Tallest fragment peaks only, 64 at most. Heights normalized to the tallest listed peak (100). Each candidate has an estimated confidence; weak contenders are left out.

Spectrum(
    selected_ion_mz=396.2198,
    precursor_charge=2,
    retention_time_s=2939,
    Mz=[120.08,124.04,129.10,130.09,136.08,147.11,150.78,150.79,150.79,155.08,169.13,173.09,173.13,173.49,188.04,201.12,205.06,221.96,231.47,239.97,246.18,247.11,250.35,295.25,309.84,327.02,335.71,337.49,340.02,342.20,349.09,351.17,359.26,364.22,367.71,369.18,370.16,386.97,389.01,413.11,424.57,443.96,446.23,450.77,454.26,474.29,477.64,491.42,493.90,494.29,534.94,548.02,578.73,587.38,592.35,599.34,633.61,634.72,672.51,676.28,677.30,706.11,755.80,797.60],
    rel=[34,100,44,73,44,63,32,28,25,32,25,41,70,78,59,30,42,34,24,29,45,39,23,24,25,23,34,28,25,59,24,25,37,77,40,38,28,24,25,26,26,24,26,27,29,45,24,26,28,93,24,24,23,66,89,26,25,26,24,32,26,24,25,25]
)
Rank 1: GM(+15.99)IDLVK - 99%
PTMs: oxidation on M2
Theoretical neutral mass: 790.4259 Da
What each peak is: 364.22 precursor-CH4SO++, 130.09 y(1)-NH3, 587.38 y(5), 147.11 y(1), 246.18 y(2), 474.29 y(4), 129.10 y(1)-H2O, 205.06 b(2), 367.71 y(6)++, 369.18 b(4)-CH4SO, 359.26 y(3), 335.71 y(6)-CH4SO++

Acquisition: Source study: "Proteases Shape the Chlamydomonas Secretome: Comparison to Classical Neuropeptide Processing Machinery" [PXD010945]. Taxonomy: Chlamydomonas reinhardtii. Recorded for this sample: material: soluble secretome of mating gametes; extract: SDS-PAGE gel slice, tryptic digest. The peptides result from digestion with trypsin. Recorded on Orbitrap Fusion.